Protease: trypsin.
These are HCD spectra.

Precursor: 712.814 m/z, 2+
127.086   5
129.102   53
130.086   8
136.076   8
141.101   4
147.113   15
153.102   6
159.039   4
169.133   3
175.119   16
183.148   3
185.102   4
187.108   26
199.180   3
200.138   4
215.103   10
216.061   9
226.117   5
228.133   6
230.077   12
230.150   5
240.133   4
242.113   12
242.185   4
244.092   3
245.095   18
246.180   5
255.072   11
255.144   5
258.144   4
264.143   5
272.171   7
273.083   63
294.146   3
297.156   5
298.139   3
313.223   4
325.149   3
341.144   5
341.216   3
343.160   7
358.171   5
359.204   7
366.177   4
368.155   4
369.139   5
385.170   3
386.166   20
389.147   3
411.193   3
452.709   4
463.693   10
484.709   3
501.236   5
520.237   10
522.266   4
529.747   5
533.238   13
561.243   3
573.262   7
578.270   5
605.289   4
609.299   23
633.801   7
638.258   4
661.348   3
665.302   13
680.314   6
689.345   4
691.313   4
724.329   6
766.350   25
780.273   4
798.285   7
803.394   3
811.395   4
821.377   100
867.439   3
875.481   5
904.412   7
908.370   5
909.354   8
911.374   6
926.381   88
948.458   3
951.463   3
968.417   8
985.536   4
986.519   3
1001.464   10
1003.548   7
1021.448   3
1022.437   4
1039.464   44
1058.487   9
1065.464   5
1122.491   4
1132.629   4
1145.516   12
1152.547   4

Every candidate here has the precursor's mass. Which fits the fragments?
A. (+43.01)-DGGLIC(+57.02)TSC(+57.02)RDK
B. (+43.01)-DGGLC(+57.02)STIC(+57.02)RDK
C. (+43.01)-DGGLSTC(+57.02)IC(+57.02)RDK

Which one? A, (+43.01)-DGGLIC(+57.02)TSC(+57.02)RDK.

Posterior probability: 99%
Peak identities: 129.102 y1-18; 130.086 y1-17; 147.113 y1; 159.039 b1; 216.061 b2; 228.133 GGL internal; 255.072 b3-18; 273.083 b3; 341.216 GGLI internal; 358.171 a4; 368.155 b4-18; 386.166 b4; 463.693 y7^2; 520.237 y8^2; 561.243 y4-17; 578.270 y4; 605.289 y10^2; 633.801 y11^2; 665.302 y5; 766.350 y6; 908.370 y7-18; 909.354 y7-17; 926.381 y7; 1021.448 y8-18; 1022.437 y8-17; 1039.464 y8; 1152.547 y9